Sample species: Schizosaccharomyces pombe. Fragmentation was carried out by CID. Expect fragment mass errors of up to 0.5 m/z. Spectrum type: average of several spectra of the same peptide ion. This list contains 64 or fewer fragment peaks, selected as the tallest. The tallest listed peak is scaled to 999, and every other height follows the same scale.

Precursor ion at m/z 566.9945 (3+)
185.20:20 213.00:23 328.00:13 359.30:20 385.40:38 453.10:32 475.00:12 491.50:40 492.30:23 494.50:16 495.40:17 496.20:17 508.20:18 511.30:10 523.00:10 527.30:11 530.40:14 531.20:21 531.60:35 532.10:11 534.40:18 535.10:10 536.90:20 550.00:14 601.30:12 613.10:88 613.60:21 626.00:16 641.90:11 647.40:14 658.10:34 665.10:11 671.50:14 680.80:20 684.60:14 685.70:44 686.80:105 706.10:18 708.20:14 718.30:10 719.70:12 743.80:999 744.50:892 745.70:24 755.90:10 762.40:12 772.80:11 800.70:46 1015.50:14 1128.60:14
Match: VIDFSRPSLLWPLR
Probability: 99%
Modifications: none; Elemental formula: C81H127N21O19; Matched intensity: 47%; Backbone bonds with an ion: 6 of 13; From protein: SRP-independent targeting protein 3 homolog (pho88, O42940); Location: 29-42; Protein's organism: Schizosaccharomyces pombe; Order taken from the database: S5-R6, P7-W11, P12-R14
Annotation: {"385.40": "y3", "491.50": "y8++", "613.10": "y10++", "686.80": "y11++", "743.80": "y12++", "800.70": "y13++", "213.00": "b2", "658.10": "b11++"}